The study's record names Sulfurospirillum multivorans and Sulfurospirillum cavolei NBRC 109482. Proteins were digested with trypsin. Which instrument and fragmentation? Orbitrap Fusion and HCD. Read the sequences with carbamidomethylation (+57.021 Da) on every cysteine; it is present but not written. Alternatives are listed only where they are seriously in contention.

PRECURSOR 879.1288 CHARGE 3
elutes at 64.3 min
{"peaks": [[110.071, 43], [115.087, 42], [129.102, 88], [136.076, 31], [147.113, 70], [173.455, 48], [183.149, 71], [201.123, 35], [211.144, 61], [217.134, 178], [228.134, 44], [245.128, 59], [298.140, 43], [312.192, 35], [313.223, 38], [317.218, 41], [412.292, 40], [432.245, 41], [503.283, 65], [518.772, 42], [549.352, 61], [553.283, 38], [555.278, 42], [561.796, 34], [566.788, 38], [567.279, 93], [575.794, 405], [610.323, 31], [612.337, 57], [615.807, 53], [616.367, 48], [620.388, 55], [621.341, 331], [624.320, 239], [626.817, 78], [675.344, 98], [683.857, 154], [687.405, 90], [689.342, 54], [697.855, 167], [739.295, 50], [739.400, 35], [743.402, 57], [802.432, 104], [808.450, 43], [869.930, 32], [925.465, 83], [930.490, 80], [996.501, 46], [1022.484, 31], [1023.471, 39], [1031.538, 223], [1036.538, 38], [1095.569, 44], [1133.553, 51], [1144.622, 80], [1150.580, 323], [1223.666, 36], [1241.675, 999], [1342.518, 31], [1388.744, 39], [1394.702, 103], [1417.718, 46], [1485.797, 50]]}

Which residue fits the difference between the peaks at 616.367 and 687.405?
Observed difference: 71.038. Matching residue: alanine (A). Residue mass: 71.037.

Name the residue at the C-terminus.
K = lysine.

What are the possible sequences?
1. KAIVHAGMGNGNPFPLTQDALADAVK, very strong

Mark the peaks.
110.071 imm(H)
129.102 y1-H2O
147.113 y1
183.149 internal PL-CO
211.144 internal PL
217.134 internal PF-CO
245.128 internal PF
312.192 internal PLT
313.223 b3
317.218 y3
412.292 b4
432.245 y4
503.283 y5
518.772 b11++
549.352 b5
555.278 internal PLTQD
566.788 b12-H2O++
567.279 b12-NH3++
575.794 b12++
612.337 y12-H2O++
615.807 b13-NH3++
616.367 y6
620.388 b6
621.341 y12++
624.320 b13++
687.405 y7
689.342 b14-NH3++
697.855 b14++
743.402 y14++
802.432 y8
808.450 b8
930.490 y9
1031.538 y10
1036.538 b11
1133.553 b12-NH3
1144.622 y11
1150.580 b12
1223.666 y12-H2O
1241.675 y12
1388.744 y13
1394.702 b14
1485.797 y14

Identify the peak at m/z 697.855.
mz=697.855; ion=b14++; description=the first 14 residues (KAIVHAGMGNGNPF), charge 2+

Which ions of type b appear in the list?
b3, b4, b5, b6, b8, b11, b12, b13 and b14.

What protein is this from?
L-asparagine amidohydrolase (ansA, A0AA86AQI4, Sulfurospirillum multivorans), residues 259 to 284.